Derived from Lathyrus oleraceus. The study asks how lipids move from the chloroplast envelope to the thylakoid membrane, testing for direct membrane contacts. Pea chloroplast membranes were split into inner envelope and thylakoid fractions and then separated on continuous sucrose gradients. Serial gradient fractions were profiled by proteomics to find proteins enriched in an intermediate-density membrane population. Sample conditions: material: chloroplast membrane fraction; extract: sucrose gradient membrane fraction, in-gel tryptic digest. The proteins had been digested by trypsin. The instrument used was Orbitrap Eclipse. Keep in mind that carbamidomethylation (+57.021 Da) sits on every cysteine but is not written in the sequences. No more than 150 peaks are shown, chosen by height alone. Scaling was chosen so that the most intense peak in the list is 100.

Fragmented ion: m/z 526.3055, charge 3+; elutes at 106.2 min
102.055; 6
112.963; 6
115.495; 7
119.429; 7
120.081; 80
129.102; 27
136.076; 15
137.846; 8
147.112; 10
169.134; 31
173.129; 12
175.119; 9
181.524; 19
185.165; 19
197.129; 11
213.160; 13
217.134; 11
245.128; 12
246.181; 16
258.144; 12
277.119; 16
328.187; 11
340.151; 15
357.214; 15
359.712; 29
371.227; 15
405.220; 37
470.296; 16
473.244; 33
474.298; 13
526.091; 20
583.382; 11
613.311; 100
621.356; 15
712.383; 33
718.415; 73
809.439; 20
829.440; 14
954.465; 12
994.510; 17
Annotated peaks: [(147.112, "y1"), (246.181, "y2"), (474.298, "y4"), (621.356, "y5"), (718.415, "y6"), (359.712, "y6²⁺"), (994.510, "y8"), (213.160, "b2"), (371.227, "b4"), (470.296, "b5"), (583.382, "b6"), (129.102, "y1-H2O"), (357.214, "y3-H2O"), (829.440, "y7-H2O"), (185.165, "a2"), (217.134, "internal PF-CO"), (245.128, "internal PF"), (258.144, "internal TGV"), (277.119, "internal FE"), (328.187, "internal VEV"), (102.055, "imm. E"), (120.081, "imm. F")]
Sequence: VLTGVLFEPFVEVK [almost certain]
Chemical formula: C77H121N15O20
Precursor mass error: +2.2 ppm
Intensity explained: 53%
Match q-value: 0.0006
Source protein: Ferritin (KIW84_021039, A0A9D4Y7B2)
Position in protein: 88-101
Neutral mass: 1575.895 Da